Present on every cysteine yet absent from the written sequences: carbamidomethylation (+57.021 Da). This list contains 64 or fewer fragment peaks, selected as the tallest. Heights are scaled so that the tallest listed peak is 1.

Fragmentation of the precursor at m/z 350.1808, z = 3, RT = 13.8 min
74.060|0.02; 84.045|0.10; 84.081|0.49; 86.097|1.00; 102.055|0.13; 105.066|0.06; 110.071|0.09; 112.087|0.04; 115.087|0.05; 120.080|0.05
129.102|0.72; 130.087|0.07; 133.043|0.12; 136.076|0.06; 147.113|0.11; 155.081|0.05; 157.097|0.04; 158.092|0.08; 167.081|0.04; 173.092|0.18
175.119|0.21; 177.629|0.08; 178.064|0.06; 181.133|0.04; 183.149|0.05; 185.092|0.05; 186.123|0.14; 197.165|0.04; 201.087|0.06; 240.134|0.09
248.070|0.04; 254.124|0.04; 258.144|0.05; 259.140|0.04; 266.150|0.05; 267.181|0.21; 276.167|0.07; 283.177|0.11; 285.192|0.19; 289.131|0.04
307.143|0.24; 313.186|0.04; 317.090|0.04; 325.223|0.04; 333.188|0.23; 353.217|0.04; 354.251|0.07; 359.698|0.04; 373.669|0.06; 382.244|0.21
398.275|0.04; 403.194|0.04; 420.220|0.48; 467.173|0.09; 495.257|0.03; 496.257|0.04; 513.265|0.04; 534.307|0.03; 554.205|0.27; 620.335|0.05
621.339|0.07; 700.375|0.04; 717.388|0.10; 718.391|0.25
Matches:
1) GKVPLSCCK: very strong, 99%
PTMs: only the fixed ones | Explained intensity: 54% | Backbone bonds with an ion: 8 of 8 | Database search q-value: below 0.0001 | Taxon: Mytilus edulis | Observed mass: 1047.521 Da | Residues the ladder does not order: none
Fragment matches: 74.060 y1²⁺, 84.081 imm K-NH3, 86.097 imm L/I, 129.102 y1-H2O, 130.087 y1-NH3, 133.043 imm C(cam), 147.113 y1, 186.123 b2, 267.181 b3-H2O, 285.192 b3, 289.131 y2-H2O, 307.143 y2, 325.223 int KVP, 354.251 a4, 373.669 y6-H2O²⁺, 382.244 b4, 467.173 y3, 496.257 y8²⁺, 554.205 y4

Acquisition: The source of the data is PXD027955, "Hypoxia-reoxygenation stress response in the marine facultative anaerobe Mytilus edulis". Sample from Mytilus edulis. Conditions of this sample: material: digestive gland mitochondria; extract: phosphoprotein enrichment; treatment: normoxic control. Cleaved with trypsin. The experiment used Q Exactive as its mass spectrometer.